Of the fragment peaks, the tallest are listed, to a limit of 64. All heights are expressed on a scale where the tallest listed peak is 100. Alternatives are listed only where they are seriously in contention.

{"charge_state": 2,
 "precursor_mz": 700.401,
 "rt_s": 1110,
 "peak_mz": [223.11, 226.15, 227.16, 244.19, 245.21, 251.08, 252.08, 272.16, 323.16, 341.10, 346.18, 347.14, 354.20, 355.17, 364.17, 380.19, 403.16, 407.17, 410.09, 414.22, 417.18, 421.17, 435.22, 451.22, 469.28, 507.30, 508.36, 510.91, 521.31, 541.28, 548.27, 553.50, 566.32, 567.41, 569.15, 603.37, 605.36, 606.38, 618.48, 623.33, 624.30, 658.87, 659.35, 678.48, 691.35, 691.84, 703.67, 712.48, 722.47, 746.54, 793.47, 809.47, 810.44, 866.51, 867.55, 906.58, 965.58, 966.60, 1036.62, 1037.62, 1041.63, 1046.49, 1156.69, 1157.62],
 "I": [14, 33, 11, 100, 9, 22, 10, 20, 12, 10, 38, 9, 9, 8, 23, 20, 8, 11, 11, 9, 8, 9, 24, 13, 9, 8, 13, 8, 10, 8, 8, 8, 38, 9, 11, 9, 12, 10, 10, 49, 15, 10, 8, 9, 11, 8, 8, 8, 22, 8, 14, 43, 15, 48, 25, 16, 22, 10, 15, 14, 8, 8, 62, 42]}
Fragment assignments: 244.19 [y2], 712.48 [y6], 809.47 [y7], 866.51 [y8], 965.58 [y9], 1036.62 [y10], 251.08 [b2], 364.17 [b3], 435.22 [b4], 1041.63 [b10], 1156.69 [b11], 226.15 [y2-H2O], 469.28 [y4-H2O], 566.32 [y11-H2O^2], 346.18 [b3-H2O], 417.18 [b4-H2O], 223.11 [a2], 407.17 [a4], 691.35 [p-H2O^2], 810.44 [y7+i], 867.55 [y8+i], 966.60 [y9+i], 1157.62 [b11+i]
Top hit: YSLAVGPPKKDPK
Confidence: firm, 99%
Monoisotopic mass: 1398.7871 Da
Backbone bonds with an ion: 8 of 12
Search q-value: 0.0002
Protein match: Protein SPT2 homolog (SPTY2D1, Q68D10)
Location: 23-35
Protein's organism: Homo sapiens
Measured neutral mass: 1398.787 Da
Residues whose order the peaks leave open: Y1-S2, P8-K10, P12-K13

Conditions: The origin of the sample is Homo sapiens. Sample conditions: strain: HEK293A; material: cells; genotype: co-transfected NTD-RRP1B and CTD-PP1g split TurboID; treatment: biotin labeling; time: 4 h biotin labeling; extract: streptavidin affinity purification, on-bead digestion. Proteolysis was carried out with trypsin. Fragment spectra were generated by HCD and measured on LTQ Orbitrap. Fragments were measured at unit resolution, so match them within 0.5 m/z.